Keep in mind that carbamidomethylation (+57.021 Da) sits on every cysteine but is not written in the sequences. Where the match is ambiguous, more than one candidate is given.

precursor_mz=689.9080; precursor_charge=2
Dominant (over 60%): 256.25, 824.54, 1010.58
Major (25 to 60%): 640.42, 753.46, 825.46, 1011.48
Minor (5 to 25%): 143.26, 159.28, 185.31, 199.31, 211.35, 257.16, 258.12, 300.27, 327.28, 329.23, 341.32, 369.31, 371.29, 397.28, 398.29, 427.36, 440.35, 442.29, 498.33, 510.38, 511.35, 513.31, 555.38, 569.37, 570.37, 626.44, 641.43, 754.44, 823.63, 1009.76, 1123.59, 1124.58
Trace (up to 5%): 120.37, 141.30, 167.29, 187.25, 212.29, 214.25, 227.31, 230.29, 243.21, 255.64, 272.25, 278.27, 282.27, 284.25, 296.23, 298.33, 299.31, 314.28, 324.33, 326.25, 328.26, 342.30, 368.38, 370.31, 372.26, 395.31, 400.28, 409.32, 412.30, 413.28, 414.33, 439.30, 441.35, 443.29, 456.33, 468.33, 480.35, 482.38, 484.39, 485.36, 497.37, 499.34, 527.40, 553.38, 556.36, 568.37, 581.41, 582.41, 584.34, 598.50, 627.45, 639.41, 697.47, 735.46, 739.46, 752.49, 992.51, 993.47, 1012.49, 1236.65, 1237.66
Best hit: AALLWALAAALER(+10.01) (firm, 99%)
Modifications: a heavy SILAC label on R13
Calculated mass: 1377.8008 Da
Matched intensity: 71%
Backbone bonds with an ion: 11 of 12
Taxon: Homo sapiens
Order taken from the database: none
Ions assigned: 143.26 = b2, 159.28 = imm(W), 185.31 = y1, 256.25 = b3, 296.23 = y2-H2O, 314.28 = y2, 341.32 = a4, 369.31 = b4, 370.31 = b4 13C, 409.32 = y3-H2O, 427.36 = y3, 480.35 = y4-H2O, 498.33 = y4, 499.34 = y4 13C, 527.40 = a5, 555.38 = b5, 556.36 = b5 13C, 569.37 = y5, 570.37 = y5 13C, 626.44 = b6, 627.45 = b6 13C, 640.42 = y6, 641.43 = y6 13C, 735.46 = y7-H2O, 739.46 = b7, 753.46 = y7, 754.44 = y7 13C, 824.54 = y8, 825.46 = y8 13C, 992.51 = y9-H2O, 993.47 = y9-H2O 13C, 1010.58 = y9, 1011.48 = y9 13C, 1123.59 = y10, 1124.58 = y10 13C

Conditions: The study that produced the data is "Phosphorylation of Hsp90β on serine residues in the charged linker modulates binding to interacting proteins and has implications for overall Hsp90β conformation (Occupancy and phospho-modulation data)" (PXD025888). Sample source (organism): Homo sapiens. The mass spectrometer used for acquisition was Orbitrap Fusion. Fragment m/z values are accurate only to about 0.5.